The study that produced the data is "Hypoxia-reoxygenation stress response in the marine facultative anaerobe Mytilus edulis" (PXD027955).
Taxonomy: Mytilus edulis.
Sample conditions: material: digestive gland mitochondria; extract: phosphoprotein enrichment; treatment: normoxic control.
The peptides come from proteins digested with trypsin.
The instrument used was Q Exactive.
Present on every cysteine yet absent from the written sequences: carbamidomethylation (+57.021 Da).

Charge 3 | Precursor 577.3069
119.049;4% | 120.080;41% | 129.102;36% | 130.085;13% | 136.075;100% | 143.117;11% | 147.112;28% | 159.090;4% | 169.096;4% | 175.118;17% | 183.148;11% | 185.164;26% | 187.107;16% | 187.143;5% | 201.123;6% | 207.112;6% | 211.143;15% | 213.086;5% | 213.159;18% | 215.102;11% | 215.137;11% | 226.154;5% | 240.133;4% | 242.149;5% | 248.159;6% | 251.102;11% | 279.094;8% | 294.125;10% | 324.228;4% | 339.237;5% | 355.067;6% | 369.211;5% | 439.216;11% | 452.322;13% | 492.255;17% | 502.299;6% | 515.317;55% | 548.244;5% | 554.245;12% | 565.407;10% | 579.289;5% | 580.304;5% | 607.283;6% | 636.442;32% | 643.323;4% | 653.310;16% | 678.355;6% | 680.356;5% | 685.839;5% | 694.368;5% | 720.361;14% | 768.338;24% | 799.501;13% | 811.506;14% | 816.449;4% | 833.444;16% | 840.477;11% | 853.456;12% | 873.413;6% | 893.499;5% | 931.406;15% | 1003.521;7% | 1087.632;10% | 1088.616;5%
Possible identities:
  KPLIIAYYDVDYEK (prob. 99%)
Chemical formula: C83H124N16O24
Theoretical neutral mass: 1728.8974 Da
Mass error: +0.8 ppm
Bonds covered: 11 of 13
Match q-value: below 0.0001
Explained peaks: [(129.10, "y_1-H2O"), (130.09, "y_1-NH3"), (136.08, "imm Y"), (147.11, "y_1"), (226.15, "b_2"), (324.23, "internal-PLI"), (339.24, "b_3"), (439.22, "y_3"), (452.32, "b_4"), (554.25, "y_4"), (565.41, "b_5"), (636.44, "b_6"), (653.31, "y_5"), (768.34, "y_6"), (799.50, "b_7"), (931.41, "y_7")]